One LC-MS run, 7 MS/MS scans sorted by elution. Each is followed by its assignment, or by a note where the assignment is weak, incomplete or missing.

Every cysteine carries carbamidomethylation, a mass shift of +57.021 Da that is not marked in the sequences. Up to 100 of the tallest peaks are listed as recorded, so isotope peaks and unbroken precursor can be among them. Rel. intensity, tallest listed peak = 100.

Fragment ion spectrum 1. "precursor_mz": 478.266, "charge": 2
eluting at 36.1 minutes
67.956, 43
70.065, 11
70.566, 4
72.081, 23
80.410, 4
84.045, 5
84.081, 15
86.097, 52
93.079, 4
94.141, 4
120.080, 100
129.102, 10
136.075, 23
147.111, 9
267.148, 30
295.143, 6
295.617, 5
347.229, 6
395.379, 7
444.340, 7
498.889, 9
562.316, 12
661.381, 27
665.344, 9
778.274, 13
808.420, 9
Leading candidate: FFVSQTVK [medium]
Matched peaks:
m/z 72.081: Imm-V
m/z 84.045: Imm-Q-NH3
m/z 84.081: Imm-K-NH3
m/z 120.080: Imm-F
m/z 129.102: y(1)-H2O
m/z 147.111: y(1)
m/z 267.148: a(2)
m/z 295.143: b(2)
m/z 347.229: y(3)
m/z 562.316: y(5)
m/z 661.381: y(6)

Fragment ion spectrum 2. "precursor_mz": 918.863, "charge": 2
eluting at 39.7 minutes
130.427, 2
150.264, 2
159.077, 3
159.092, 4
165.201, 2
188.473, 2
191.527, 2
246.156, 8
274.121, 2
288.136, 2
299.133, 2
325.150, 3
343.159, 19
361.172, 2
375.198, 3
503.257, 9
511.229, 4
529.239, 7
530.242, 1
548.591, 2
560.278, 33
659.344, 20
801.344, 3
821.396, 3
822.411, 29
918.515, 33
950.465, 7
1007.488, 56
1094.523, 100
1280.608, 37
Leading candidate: unidentified

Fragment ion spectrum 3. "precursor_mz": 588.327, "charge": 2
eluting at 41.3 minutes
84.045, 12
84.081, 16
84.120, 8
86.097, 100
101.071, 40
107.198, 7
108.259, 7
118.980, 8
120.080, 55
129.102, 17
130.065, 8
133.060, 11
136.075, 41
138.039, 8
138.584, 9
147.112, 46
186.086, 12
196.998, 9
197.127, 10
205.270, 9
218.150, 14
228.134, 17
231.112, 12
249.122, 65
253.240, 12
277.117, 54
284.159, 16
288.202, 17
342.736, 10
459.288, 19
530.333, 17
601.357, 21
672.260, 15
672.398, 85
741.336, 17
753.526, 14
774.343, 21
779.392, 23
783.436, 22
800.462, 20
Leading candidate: EFVQAAAQIAK [fairly high]
Share of listed intensity explained: 67%
Bonds covered: 8 of 10
Residues the ladder does not order: E1-F2, Q8-I9
Matched peaks:
m/z 84.045: Imm-E-H2O
m/z 84.081: Imm-K-NH3
m/z 86.097: Imm-L/I
m/z 101.071: Imm-Q
m/z 120.080: Imm-F
m/z 129.102: y(1)-H2O
m/z 147.112: y(1)
m/z 218.150: y(2)
m/z 228.134: VQ internal
m/z 249.122: a(2)
m/z 277.117: b(2)
m/z 459.288: y(4)
m/z 530.333: y(5)
m/z 601.357: y(6)
m/z 672.398: y(7)
m/z 783.436: y(8)-NH3
m/z 800.462: y(8)

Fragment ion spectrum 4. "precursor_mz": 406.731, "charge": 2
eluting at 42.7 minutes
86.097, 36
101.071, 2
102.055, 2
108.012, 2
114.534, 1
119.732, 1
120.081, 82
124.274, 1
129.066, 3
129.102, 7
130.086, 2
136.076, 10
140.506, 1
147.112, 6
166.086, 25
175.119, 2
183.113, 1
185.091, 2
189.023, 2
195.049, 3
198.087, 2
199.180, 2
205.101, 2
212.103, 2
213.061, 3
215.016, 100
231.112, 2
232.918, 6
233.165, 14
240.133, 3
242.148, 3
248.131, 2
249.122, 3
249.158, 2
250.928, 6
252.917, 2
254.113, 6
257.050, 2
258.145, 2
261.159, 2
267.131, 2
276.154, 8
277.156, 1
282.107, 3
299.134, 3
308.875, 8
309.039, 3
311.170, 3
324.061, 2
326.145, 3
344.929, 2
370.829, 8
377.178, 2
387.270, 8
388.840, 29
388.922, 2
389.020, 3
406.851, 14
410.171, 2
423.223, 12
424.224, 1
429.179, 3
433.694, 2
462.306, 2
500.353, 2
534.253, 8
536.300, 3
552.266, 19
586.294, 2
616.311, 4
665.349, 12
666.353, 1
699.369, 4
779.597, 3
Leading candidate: unidentified

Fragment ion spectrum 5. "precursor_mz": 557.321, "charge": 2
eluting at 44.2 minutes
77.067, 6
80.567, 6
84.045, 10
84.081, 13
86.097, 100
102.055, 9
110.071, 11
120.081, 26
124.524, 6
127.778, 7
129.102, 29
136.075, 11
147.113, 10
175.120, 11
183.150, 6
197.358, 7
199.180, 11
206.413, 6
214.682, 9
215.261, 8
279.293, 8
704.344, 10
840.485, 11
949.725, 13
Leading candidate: unassigned

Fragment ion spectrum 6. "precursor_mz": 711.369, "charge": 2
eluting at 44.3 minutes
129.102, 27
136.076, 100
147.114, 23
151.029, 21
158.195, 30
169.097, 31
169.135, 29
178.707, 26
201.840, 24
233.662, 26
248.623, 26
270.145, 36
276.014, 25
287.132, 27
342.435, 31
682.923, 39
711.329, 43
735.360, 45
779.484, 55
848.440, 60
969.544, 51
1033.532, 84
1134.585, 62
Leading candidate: SSITGQIIM(ox)DNVK [fairly high]
Share of listed intensity explained: 40%
Bonds covered: 5 of 12
Residues the ladder does not order: S1-I3, G5-Q6, I8-V12
Matched peaks:
m/z 129.102: y(1)-H2O
m/z 147.114: y(1)
m/z 270.145: b(3)-H2O
m/z 287.132: TGQ internal
m/z 735.360: y(6)
m/z 848.440: y(7)
m/z 1033.532: y(9)
m/z 1134.585: y(10)

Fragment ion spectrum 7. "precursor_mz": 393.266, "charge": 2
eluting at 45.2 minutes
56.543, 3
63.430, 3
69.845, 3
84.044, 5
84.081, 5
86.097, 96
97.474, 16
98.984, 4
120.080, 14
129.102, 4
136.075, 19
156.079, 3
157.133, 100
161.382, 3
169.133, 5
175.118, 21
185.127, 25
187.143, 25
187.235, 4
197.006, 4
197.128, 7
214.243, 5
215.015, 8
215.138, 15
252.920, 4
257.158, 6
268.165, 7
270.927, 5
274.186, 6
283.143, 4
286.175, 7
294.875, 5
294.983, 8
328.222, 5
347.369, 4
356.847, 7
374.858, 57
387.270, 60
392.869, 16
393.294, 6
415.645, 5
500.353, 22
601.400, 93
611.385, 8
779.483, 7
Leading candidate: ALTILVR [medium]
Matched peaks:
m/z 86.097: Imm-L/I
m/z 157.133: a(2)
m/z 175.118: y(1)
m/z 185.127: b(2)
m/z 187.143: LT-CO internal
m/z 197.128: LT-H2O internal
m/z 215.138: LT internal
m/z 257.158: y(2)-NH3
m/z 268.165: b(3)-H2O
m/z 274.186: y(2)
m/z 286.175: b(3)
m/z 328.222: LTI internal
m/z 387.270: y(3)
m/z 500.353: y(4)
m/z 601.400: y(5)

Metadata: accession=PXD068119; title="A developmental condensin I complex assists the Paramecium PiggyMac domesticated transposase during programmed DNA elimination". This one is from Paramecium tetraurelia. The study asks how the Paramecium PiggyMac (Pgm) domesticated transposase and its PgmL partners are targeted during programmed DNA elimination. Proximity labelling proteomes of Pgm and PgmL4a revealed condensin I subunits, and immunoprecipitations of a developmental condensin tested its physical links to the cleavage machinery. Proteolysis was carried out with trypsin. Tandem mass spectra were obtained on timsTOF Pro 2.